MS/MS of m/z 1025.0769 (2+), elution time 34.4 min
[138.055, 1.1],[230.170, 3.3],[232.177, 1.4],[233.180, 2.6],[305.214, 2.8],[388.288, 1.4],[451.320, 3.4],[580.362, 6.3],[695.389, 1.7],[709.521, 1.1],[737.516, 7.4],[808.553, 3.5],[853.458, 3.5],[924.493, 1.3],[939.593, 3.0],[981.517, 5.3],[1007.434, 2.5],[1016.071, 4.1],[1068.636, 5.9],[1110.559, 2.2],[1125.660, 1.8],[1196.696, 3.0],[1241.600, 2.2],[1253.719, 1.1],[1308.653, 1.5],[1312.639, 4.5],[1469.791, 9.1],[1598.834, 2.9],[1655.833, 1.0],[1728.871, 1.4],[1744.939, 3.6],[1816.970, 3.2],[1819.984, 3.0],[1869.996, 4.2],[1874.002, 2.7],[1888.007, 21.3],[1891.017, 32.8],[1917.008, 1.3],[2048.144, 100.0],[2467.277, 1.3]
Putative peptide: [+304.2071]-K[+304.2071]AMEGAGTDEK[+304.2071], 0.99
Mods: a TMTpro tag on the N-terminus, a TMTpro tag on K1 and a TMTpro tag on K11
Intensity explained: 29%
Bonds covered: 10 of 10
Order taken from the database: none
Fragment annotation:
ion	m/z
intact tag	305.214
y(1)	451.320
y(2)	580.362
y(3)	695.389
a(1)	709.521
b(1)	737.516
b(2)	808.553
y(5)	853.458
y(6)	924.493
b(3)	939.593
y(7)	981.517
precursor-H2O(2+)	1016.071
b(4)	1068.636
y(8)	1110.559
b(5)	1125.660
b(6)	1196.696
y(9)	1241.600
b(7)	1253.719
y(10)	1312.639
b(9)	1469.791
b(10)	1598.834

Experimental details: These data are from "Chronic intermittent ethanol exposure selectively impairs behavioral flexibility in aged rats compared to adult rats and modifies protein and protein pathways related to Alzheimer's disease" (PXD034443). The sample material stems from Rattus norvegicus. Sample conditions: material: hippocampus; time: aged (70 weeks old at start); tmt mix: ethanol gavage and water gavage rats; fraction: 3. Protein digestion was performed with trypsin. The peptides were measured on Q Exactive HF.